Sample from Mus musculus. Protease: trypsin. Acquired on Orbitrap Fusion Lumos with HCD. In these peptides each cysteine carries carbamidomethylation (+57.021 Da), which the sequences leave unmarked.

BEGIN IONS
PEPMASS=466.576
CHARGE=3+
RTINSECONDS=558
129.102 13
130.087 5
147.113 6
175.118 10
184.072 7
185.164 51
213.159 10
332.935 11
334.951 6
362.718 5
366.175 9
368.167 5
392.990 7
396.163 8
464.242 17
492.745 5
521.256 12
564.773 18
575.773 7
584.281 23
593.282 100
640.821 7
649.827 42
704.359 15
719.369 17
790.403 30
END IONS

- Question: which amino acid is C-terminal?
  K = lysine.

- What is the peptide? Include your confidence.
  VLGSGGHASNK[+114.0429]EK (0.95); VLGSGGHASNKEK[+114.0429] (0.05)
Same sequence; the site is what is uncertain.

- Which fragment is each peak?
  y1-H2O	129.10
y1-NH3	130.09
y1	147.11
a2	185.16
b2	213.16
y8²⁺	492.75
y9²⁺	521.26
y10²⁺	564.77
y11-H2O²⁺	584.28
y11²⁺	593.28
y12-H2O²⁺	640.82
y12²⁺	649.83
y5	719.37
y6	790.40

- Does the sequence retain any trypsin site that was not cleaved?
  It has none.

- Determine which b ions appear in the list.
  b2.

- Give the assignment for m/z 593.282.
  m/z 593.282 represents y11²⁺, namely the last 11 residues (GSGGHASNKEK), charge 2+.

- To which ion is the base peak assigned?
  It is y11²⁺ at m/z 593.282: the last 11 residues (GSGGHASNKEK), charge 2+.